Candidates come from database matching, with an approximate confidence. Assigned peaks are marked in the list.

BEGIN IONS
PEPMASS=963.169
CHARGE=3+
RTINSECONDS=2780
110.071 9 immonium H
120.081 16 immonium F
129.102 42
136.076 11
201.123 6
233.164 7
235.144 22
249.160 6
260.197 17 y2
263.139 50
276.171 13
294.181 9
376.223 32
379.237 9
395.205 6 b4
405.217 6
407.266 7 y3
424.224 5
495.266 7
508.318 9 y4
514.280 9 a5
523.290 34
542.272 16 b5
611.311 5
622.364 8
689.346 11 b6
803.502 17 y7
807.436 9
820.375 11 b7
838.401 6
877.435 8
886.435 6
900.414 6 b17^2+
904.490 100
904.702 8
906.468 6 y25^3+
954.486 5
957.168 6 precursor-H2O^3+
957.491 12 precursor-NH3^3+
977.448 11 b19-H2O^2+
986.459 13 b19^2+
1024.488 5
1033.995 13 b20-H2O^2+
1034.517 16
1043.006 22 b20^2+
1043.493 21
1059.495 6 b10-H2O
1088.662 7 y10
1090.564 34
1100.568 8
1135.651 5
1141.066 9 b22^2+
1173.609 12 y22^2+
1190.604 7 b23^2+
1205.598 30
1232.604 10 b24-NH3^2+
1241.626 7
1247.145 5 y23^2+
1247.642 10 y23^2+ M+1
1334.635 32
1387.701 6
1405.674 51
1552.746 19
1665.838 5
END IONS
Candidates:
1. GLSHFFMGSIGEDVANHATIPVVTFKI: fairly confident
Chemical formula: C133H203N33O37S | Calculated mass: 2886.4738 Da | Backbone bonds with an ion: 12 of 26 | From protein: UspA domain-containing protein (Celly_2212, F0RFQ8) | Residues: 246-272 | Organism: Cellulophaga lytica | Observed mass: 2886.485 Da

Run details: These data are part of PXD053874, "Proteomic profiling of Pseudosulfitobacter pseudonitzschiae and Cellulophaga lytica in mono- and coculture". Organisms in this study: Cellulophaga lytica and Pseudosulfitobacter pseudonitzschiae. The study examines how coculture on agar affects the proteomes of the marine bacteria Pseudosulfitobacter pseudonitzschiae SW and Cellulophaga lytica PlyA2, which interact through microbial hitchhiking. Monocultures of each strain and cocultures were grown on rich marine agar, with four biological replicate plates per condition, and analysed by label-free shotgun proteomics. Cells harvested from RMAR agar plates, lysed in SDS/DTT buffer by sonication, digested using protein aggregation capture on microparticles; nano-LC (nLC1000) Orbitrap Exploris 480 data-dependent MS/MS, label-free quantification with MaxQuant. The sample: material: cells from agar colonies; medium: RMAR agar (1.2% agar). Proteins were cut into peptides with trypsin. Setup: Orbitrap Exploris 480, HCD.